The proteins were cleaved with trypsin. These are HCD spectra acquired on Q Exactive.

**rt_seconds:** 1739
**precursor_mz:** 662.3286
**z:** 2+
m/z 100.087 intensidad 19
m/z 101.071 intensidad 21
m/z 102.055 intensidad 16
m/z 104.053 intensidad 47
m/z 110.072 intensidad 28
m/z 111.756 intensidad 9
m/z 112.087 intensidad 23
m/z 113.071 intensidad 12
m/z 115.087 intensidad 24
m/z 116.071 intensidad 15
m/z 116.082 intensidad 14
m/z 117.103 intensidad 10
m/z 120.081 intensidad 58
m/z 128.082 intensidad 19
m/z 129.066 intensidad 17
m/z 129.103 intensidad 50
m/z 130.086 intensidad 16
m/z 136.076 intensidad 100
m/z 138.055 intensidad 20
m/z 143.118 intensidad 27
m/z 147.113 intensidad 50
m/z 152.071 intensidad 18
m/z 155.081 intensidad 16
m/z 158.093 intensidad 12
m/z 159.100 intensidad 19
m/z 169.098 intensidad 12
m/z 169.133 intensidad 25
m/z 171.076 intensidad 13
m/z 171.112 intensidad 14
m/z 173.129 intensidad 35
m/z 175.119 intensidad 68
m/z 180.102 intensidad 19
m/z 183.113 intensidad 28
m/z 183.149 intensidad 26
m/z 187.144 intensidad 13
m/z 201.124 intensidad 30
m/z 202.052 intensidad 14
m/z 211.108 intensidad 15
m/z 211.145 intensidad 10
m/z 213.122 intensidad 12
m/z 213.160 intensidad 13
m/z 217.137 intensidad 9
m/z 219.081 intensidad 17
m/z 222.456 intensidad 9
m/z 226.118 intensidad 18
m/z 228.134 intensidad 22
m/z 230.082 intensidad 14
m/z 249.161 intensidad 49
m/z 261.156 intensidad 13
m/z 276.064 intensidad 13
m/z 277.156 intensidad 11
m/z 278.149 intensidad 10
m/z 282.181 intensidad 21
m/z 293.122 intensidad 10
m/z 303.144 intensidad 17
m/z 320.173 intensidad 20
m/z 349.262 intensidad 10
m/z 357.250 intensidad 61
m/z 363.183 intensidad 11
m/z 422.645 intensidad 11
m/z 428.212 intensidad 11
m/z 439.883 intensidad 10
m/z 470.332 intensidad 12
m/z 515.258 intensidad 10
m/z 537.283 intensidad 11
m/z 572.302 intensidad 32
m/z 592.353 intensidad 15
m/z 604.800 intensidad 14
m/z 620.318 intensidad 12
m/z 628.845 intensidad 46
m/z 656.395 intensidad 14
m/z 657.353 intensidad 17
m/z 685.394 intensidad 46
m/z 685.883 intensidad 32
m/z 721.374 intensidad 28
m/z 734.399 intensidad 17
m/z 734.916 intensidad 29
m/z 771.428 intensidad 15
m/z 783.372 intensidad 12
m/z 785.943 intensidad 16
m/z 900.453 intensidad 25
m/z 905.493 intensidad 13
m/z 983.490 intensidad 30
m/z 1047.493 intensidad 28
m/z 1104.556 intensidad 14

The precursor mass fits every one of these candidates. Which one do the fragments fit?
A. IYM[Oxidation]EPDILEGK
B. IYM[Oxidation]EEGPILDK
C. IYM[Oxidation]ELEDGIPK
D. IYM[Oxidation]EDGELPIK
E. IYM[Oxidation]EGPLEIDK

Answer: D (IYM[Oxidation]EDGELPIK). Matched b and y ions per candidate: 5 for A, 5 for B, 6 for C, 8 for D and 5 for E.

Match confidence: 99%
Explained peaks: {"102.055": "imm. E", "104.053": "imm. M", "129.103": "y1-H2O+", "130.086": "y1-NH3+", "136.076": "imm. Y", "147.113": "y1+", "249.161": "a2+", "277.156": "b2+", "357.250": "y3+", "470.332": "y4+", "515.258": "y9-H2O++", "656.395": "y6+", "771.428": "y7+", "900.453": "y8+", "1047.493": "y9+"}